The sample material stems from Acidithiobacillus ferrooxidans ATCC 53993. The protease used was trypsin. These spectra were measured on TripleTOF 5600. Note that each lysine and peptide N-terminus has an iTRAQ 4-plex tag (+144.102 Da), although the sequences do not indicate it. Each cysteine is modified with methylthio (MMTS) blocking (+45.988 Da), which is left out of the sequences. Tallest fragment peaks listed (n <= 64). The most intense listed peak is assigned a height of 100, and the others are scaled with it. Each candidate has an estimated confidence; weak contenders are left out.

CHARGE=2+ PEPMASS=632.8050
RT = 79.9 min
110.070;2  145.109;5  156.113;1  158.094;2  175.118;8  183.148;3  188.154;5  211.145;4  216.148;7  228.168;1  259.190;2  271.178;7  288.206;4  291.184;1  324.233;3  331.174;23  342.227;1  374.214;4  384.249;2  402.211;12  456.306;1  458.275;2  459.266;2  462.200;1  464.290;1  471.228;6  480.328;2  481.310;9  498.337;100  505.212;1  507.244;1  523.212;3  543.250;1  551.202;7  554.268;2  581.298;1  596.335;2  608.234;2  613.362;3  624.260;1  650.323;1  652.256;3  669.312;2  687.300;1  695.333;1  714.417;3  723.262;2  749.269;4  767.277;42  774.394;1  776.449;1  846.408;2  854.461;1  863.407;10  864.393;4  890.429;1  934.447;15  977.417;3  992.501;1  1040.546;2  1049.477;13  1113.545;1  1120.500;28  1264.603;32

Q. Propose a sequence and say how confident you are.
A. {"ADACTDPILR": "high"}

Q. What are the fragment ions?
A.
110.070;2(unknown)  145.109;5(intact tag)  156.113;1(unknown)  158.094;2(y1-17)  175.118;8(y1)  183.148;3(internal PI-28)  188.154;5(a1)  211.145;4(internal PI)  216.148;7(b1)  228.168;1(unknown)  259.190;2(unknown)  271.178;7(y2-17)  288.206;4(y2)  291.184;1(unknown)  324.233;3(unknown)  331.174;23(b2)  342.227;1(unknown)  374.214;4(a3)  384.249;2(unknown)  402.211;12(b3)  456.306;1(unknown)  458.275;2(unknown)  459.266;2(unknown)  462.200;1(unknown)  464.290;1(unknown)  471.228;6(unknown)  480.328;2(y4-18)  481.310;9(y4-17)  498.337;100(y4)  505.212;1(unknown)  507.244;1(unknown)  523.212;3(a4)  543.250;1(unknown)  551.202;7(b4)  554.268;2(unknown)  581.298;1(unknown)  596.335;2(y5-17)  608.234;2(unknown)  613.362;3(y5)  624.260;1(a5)  650.323;1(unknown)  652.256;3(b5)  669.312;2(unknown)  687.300;1(unknown)  695.333;1(unknown)  714.417;3(y6)  723.262;2(unknown)  749.269;4(b6-18)  767.277;42(b6)  774.394;1(unknown)  776.449;1(unknown)  846.408;2(unknown)  854.461;1(unknown)  863.407;10(y7)  864.393;4(unknown)  890.429;1(unknown)  934.447;15(y8)  977.417;3(b8)  992.501;1(unknown)  1040.546;2(unknown)  1049.477;13(y9)  1113.545;1(unknown)  1120.500;28(unknown)  1264.603;32(unknown)

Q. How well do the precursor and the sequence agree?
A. The calculated m/z is 632.8109, so the error is -9.4 ppm.

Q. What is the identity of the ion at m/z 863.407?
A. The signal at m/z 863.407 is annotated y7: the last 7 residues (CTDPILR), charge 1+.

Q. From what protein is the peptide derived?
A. Ferritin (DN052_14145, A0A2W1KE94), residues 41 to 50.